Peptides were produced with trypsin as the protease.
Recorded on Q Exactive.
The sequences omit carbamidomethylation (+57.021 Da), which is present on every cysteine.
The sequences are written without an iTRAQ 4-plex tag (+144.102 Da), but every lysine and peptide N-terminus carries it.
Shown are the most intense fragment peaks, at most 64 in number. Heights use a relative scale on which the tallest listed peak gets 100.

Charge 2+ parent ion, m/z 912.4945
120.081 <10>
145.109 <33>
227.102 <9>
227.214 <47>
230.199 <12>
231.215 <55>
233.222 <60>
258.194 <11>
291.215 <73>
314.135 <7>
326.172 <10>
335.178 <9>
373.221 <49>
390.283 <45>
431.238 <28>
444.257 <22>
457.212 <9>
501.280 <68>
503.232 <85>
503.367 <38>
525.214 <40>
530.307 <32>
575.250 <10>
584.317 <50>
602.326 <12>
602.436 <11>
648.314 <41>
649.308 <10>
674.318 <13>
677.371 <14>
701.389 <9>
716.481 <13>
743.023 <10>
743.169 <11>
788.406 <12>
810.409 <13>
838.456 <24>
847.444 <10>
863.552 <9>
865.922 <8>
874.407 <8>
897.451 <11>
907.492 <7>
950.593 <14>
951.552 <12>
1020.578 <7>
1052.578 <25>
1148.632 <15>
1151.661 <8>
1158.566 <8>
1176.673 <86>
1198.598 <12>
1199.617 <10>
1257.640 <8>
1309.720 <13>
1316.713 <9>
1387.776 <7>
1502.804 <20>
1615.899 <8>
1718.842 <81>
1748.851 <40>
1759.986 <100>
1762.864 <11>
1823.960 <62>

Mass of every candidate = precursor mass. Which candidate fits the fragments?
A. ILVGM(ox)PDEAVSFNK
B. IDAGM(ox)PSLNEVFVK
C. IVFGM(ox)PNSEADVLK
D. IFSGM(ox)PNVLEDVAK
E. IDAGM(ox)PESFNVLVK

IDAGM(ox)PESFNVLVK, labeled E.

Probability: 0.99
Fragment assignments: 291.215 -> y1; 390.283 -> y2; 503.367 -> y3; 602.436 -> y4; 716.481 -> y5; 863.552 -> y6; 1176.673 -> y9; 258.194 -> b1; 373.221 -> b2; 444.257 -> b3; 501.280 -> b4; 648.314 -> b5; 874.407 -> b7; 1387.776 -> y12-CH4SO; 1502.804 -> y13-CH4SO; 584.317 -> b5-CH4SO; 810.409 -> b7-CH4SO; 230.199 -> a1; 314.135 -> PES internal; 575.250 -> PESFN internal; 674.318 -> PESFNV internal; 120.081 -> immonium F; 145.109 -> cleaved tag